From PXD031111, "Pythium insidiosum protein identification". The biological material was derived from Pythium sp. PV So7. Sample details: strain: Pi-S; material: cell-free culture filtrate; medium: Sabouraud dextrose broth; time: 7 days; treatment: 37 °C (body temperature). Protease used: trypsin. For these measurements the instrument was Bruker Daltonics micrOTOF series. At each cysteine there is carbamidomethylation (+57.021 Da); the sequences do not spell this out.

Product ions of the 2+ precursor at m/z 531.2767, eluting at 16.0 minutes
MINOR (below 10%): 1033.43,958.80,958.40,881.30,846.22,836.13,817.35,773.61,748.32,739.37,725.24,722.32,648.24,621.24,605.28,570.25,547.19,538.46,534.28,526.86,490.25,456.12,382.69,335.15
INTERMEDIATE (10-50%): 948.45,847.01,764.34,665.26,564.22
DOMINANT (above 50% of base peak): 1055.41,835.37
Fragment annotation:
* 335.15 = y2 +CR
* 564.22 = y4 +ND
* 665.26 = y5 +T
* 764.34 = y6 +V
* 835.37 = y7 +A
* 948.45 = y8 +L
* 547.19 = y4-NH3
* 648.24 = y5-NH3
* 817.35 = y7-H2O
Best hit: LLAVTNDCR - 0.99
Chemical formula: C43H76N14O15S
Calculated monoisotopic mass: 1060.5335 Da
Precursor error: +5.0 ppm
Backbone bonds with an ion: 6 of 8
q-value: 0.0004
Precursor neutral mass: 1060.539 Da